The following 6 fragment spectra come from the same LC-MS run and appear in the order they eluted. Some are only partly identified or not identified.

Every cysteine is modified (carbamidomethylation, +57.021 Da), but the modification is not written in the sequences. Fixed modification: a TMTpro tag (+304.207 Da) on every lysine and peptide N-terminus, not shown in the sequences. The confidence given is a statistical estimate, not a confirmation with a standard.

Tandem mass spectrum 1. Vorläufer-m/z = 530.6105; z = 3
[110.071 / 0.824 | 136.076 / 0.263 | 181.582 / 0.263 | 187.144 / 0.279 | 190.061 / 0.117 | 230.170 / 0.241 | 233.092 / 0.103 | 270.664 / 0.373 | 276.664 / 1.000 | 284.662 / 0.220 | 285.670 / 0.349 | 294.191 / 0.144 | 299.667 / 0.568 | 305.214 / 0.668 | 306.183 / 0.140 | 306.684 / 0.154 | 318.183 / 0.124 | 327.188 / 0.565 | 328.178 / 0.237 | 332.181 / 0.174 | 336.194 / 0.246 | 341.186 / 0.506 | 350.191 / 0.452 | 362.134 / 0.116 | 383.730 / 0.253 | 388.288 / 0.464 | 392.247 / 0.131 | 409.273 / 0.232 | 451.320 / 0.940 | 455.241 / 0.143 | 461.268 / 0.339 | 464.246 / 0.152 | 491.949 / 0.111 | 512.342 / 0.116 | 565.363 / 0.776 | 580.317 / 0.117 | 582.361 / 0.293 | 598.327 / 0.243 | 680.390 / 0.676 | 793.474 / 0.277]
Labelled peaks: 451.320 = y1 +K; 565.363 = y2 +N; 680.390 = y3 +D; 793.474 = y4 +L; 392.247 = b1 +S; 461.268 = b2-H3PO4; 598.327 = b3-H3PO4; 299.667 = b3-H3PO4(2+); 350.191 = b4-H3PO4(2+); 464.246 = b6-H3PO4(2+); 110.071 = imm H; 305.214 = intact tag
Peptide matches:
* SS[Phospho]HTLDNK [high]
Modified residues: phosphorylation on S2
Formula: C52[13C]14H111N14[15N]4O24P
Share of listed intensity explained: 45%

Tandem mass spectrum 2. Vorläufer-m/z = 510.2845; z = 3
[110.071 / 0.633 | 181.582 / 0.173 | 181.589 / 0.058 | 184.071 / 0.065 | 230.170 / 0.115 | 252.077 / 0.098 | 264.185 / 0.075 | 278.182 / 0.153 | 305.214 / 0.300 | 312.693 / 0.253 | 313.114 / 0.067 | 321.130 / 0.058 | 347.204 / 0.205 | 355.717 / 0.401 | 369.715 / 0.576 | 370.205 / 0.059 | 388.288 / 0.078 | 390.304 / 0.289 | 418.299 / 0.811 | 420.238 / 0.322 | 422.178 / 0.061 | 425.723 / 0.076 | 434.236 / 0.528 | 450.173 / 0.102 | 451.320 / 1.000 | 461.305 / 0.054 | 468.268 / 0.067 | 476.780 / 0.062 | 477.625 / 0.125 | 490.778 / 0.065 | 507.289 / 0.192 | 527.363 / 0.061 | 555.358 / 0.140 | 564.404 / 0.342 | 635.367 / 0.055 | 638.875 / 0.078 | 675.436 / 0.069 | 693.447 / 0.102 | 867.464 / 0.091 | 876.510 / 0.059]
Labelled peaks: 451.320 = y1 +K; 564.404 = y2 +I; 418.299 = b1 +I; 555.358 = b2 +H; 278.182 = b2(2+); 876.510 = y5-H3PO4; 507.289 = y6-H3PO4(2+); 312.693 = b3-H3PO4(2+); 867.464 = b5-H3PO4; 434.236 = b5-H3PO4(2+); 490.778 = b6-H3PO4(2+); 390.304 = a1; 527.363 = a2; 477.625 = precursor-H3PO4(3+); 110.071 = imm H; 305.214 = intact tag
Peptide matches:
* IHS[Phospho]ENIK [low]
* IHS[Phospho]NEIK [very low]
These differ by one swap of neighbours.

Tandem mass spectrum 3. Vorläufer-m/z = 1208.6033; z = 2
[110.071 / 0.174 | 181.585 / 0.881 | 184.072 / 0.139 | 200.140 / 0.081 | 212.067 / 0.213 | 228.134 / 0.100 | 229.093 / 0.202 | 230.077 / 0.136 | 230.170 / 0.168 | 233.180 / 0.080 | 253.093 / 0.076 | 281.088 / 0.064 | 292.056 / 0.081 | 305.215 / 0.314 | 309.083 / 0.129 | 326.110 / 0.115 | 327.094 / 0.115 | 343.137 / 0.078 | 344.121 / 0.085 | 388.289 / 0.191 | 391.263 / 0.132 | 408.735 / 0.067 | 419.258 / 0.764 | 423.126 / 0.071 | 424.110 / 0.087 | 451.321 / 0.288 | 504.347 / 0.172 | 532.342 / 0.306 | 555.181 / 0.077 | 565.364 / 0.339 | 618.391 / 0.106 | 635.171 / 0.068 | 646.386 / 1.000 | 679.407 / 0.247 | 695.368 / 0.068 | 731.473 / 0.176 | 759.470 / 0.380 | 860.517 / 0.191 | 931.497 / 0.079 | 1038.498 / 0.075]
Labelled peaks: 451.321 = y1 +K; 565.364 = y2 +N; 679.407 = y3 +N; 419.258 = b1 +N; 695.368 = b3 +FE; 391.263 = a1; 343.137 = internal NNN; 305.215 = intact tag
Peptide matches:
* NFENNNLSENQENNK [moderate]

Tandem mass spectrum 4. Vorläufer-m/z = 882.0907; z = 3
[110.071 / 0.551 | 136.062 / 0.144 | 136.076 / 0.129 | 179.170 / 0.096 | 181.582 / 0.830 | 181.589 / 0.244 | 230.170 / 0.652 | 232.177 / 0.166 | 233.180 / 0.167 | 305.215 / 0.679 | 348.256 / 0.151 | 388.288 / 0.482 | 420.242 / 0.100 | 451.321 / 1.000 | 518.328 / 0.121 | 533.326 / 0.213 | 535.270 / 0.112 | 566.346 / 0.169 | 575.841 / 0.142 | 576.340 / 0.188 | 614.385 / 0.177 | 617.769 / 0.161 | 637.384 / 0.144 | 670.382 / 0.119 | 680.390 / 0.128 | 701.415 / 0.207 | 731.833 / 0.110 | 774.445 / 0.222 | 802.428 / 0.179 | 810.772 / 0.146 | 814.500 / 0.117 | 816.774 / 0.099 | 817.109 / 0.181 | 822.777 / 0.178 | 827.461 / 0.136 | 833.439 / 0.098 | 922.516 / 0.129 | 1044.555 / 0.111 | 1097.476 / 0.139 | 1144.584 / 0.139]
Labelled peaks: 451.321 = y1 +K; 614.385 = y2 +Y; 701.415 = y3 +S; 814.500 = y4 +I; 1044.555 = y6 +DD; 533.326 = b2 +ID; 670.382 = b3 +H; 1097.476 = b16(2+); 110.071 = imm H; 136.076 = imm Y; 305.215 = intact tag
Peptide matches:
* IDHNNDNNNNMDDISYK [high]
Modified residues: only the fixed ones
Formula: C97[13C]14H172N28[15N]4O40S
Share of listed intensity explained: 37%

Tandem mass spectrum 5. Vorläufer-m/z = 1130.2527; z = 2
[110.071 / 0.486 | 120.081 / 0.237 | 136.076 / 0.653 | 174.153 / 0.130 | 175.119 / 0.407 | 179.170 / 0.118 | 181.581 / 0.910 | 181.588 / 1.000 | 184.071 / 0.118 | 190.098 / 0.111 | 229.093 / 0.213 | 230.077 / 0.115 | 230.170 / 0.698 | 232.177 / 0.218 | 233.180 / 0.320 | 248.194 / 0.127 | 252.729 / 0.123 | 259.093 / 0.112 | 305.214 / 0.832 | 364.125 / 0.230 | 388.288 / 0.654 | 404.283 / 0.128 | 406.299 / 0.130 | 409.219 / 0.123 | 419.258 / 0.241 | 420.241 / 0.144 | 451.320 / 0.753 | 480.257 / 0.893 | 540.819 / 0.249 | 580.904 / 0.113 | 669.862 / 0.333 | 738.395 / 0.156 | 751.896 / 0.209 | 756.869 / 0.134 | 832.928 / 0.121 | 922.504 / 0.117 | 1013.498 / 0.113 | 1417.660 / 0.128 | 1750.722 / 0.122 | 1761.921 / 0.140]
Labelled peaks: nothing assigned
Peptide matches: not identified

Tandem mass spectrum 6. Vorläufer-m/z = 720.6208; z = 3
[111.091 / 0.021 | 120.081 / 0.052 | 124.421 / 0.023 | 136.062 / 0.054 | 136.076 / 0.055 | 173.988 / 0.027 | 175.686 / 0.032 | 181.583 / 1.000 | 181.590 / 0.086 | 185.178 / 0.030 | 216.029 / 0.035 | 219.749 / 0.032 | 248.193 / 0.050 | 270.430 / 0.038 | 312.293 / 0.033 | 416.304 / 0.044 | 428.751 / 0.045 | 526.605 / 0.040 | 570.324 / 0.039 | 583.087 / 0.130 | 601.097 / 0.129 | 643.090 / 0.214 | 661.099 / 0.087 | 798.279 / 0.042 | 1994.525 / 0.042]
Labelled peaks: nothing assigned
Peptide matches: no reliable match

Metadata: The sample was obtained from Plasmodium falciparum 3D7. Sample details: strain: 3D7; material: schizonts; treatment: compound 2 for 2 h then washout for 15 min; extract: phosphopeptides (SMOAC TiO2 and Fe-NTA), high pH reversed-phase fraction; tmt mix: PKG-GFP control, pkg T695A and pkg T695E lines (rapamycin treated), 3 biological x 2 technical replicates; fraction: 4. The peptides come from proteins digested with trypsin. Measured on Orbitrap Eclipse (HCD).